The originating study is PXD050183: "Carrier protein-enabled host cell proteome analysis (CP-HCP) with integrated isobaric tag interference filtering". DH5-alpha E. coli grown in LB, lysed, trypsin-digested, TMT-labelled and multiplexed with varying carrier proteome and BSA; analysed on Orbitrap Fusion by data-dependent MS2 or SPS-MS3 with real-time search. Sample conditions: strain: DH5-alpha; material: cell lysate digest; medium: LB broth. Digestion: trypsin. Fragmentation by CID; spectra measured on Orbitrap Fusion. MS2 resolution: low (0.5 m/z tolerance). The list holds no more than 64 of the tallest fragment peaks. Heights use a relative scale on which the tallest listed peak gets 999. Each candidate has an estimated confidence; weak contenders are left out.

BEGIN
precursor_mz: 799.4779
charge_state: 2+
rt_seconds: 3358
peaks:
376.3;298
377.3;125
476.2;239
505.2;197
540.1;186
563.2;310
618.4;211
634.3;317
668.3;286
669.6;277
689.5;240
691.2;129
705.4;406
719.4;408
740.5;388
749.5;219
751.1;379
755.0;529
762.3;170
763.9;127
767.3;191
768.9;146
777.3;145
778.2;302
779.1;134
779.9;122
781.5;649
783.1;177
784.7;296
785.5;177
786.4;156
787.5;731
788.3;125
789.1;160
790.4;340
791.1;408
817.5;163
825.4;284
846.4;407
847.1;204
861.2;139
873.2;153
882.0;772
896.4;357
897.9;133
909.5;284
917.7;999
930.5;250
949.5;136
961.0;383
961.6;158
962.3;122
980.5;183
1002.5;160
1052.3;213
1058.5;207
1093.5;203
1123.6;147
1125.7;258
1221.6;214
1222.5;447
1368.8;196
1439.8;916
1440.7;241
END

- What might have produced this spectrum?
  [TMT6plex]-FYQLQAIEK[TMT6plex] (0.99)

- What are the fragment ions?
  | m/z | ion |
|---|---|
| 376.3 | y1 |
| 505.2 | y2 |
| 618.4 | y3 |
| 689.5 | y4 |
| 817.5 | y5 |
| 930.5 | y6 |
| 1058.5 | y7 |
| 1221.6 | y8 |
| 540.1 | b2 |
| 668.3 | b3 |
| 781.5 | b4 |
| 909.5 | b5 |
| 980.5 | b6 |
| 1093.5 | b7 |
| 1222.5 | b8 |
| 790.4 | prec-H2O^2 |

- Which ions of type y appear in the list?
  y1, y2, y3, y4, y5, y6, y7 and y8.

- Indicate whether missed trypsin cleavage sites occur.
  Zero.

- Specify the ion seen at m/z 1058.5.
  Peak m/z 1058.5 -> y7: the last 7 residues (QLQAIEK), charge 1+.